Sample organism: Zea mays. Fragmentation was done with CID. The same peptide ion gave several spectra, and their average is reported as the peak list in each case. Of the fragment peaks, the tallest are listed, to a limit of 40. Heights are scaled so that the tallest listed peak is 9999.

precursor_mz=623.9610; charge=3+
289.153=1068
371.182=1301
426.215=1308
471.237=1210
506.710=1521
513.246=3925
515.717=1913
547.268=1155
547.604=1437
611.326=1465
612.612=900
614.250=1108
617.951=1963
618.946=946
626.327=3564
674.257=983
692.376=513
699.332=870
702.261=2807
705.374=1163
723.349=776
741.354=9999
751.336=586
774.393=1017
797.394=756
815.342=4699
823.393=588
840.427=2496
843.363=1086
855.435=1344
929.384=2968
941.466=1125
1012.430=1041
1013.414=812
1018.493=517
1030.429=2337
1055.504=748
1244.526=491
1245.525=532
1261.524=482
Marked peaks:
- 426.22: y3
- 513.25: y4
- 626.33: y5
- 741.35: y6
- 371.18: y6++
- 840.43: y7
- 941.47: y8
- 471.24: y8++
- 1055.50: y9
- 547.27: y14+++
- 702.26: b6
- 815.34: b7
- 929.38: b8
- 1030.43: b9
- 515.72: b9++
- 1244.53: b11
- 723.35: y6-H2O
- 823.39: y7-NH3
- 1012.43: b9-H2O
- 506.71: b9-H2O++
- 614.25: b11-NH3++
- 674.26: a6
- 617.95: prec-H2O+++
- 547.60: y14+++ isotope
- 1245.53: b11 isotope
ID: DDARDEINTVDLSHNR
Confidence in the match: 99%
Chemical formula: C74H120N26O31; Calculated mass: 1868.8613 Da; Explained intensity: 79%; Residues whose order the peaks leave open: A3-E6, H14-R16